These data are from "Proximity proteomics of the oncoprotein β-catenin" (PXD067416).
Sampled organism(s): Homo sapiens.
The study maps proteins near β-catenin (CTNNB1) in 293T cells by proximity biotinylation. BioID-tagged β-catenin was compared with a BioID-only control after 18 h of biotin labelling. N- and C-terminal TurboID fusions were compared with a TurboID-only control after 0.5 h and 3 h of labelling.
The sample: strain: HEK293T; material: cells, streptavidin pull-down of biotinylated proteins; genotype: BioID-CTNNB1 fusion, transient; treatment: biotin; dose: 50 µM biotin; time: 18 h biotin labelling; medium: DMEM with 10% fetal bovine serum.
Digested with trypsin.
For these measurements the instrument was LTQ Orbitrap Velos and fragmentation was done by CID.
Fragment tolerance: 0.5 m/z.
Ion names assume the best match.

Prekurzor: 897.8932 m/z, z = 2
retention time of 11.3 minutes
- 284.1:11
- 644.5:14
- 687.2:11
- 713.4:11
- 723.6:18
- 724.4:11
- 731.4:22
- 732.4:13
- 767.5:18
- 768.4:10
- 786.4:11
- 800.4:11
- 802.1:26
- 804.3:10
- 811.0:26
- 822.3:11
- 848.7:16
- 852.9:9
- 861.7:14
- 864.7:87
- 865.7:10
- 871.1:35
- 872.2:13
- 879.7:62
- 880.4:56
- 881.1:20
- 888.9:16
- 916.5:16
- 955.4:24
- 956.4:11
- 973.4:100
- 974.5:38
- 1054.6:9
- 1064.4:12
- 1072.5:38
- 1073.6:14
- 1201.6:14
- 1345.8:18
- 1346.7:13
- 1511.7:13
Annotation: 284.1: y2, 644.5: y6, 713.4: y7-H2O, 731.4: y7, 732.4: y7 M+1, 767.5: y16^2, 802.1: y17-H2O^2, 804.3: b9-H2O, 811.0: y17^2, 822.3: b9, 879.7: b10, 888.9: precursor-H2O^2, 916.5: y9, 955.4: y10-H2O, 956.4: y10-H2O M+1, 973.4: y10, 974.5: y10 M+1, 1054.6: y11-H2O, 1064.4: b12, 1072.5: y11, 1073.6: y11 M+1, 1201.6: y12, 1345.8: y14, 1346.7: y14 M+1, 1511.7: b17
Shortlist:
1. SSSSTGSEVGGQSTGSN(+0.98)HK (probable, 95%)
Molecular formula: C68H111N23O34
Calculated monoisotopic mass: 1793.7664 Da
Error: +3.0 ppm
Matched intensity: 63%
Bonds covered: 10 of 18
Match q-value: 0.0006
From protein: Trinucleotide repeat-containing gene 6B protein (TNRC6B, Q9UPQ9)
Residues: 561-579
Residues whose order the peaks leave open: S4-T5, G6-S7, G11-Q12, T14-N17, H18-K19